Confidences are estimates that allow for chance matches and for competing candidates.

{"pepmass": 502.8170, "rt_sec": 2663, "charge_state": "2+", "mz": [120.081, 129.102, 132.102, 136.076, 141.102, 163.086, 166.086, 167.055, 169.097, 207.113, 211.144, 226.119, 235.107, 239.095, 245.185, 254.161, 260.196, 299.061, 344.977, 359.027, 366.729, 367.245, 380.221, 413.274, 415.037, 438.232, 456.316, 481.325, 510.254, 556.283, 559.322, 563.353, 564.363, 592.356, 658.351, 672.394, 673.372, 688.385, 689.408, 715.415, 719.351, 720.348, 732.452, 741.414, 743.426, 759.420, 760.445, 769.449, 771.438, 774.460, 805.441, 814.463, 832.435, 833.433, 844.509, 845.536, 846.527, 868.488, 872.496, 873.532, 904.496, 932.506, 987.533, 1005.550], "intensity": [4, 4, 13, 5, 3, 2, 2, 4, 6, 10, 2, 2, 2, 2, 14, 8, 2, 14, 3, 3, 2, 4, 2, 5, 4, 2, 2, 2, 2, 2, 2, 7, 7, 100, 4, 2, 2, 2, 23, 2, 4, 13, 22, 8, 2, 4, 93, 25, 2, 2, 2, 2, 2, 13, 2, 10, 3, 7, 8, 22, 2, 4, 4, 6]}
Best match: RPLPQPALL
How sure: confident, 99%
Not ruled out: n/a
Modified residues: none
Theoretical neutral mass: 1003.6179 Da
Mass error: +1.6 ppm
Explained intensity: 62%
Protein: Lymphocyte cytosolic protein 2 (LCP2, Q13094)
Location: 327-335
Taxon: Homo sapiens
Observed mass: 1003.619 Da
Residues whose order the peaks leave open: R1-P2, P4-Q5
Identified fragments: 132.102 y(1)+ +L, 245.185 y(2)+ +L, 413.274 y(4)+ +PA, 254.161 b(2)+ +RP, 367.245 b(3)+ +L, 592.356 b(5)+ +PQ, 689.408 b(6)+ +P, 760.445 b(7)+ +A, 873.532 b(8)+ +L, 564.363 a(5)+, 732.452 a(7)+, 845.536 a(8)+, 141.102 PA-CO internal, 169.097 PA internal, 211.144 PL internal, 226.119 PQ internal

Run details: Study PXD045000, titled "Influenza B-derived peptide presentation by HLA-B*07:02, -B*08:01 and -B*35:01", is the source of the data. The sample material stems from Homo sapiens. Recorded for this sample: strain: C1R.B*07:02; material: B-lymphoblastoid cells; genotype: transfected with HLA-B*07:02; treatment: uninfected; extract: HLA class I peptides immunopurified with W6/32 antibody; fraction: pool 1. Proteolytic digestion was not part of the sample preparation. Instrument of acquisition: Q Exactive.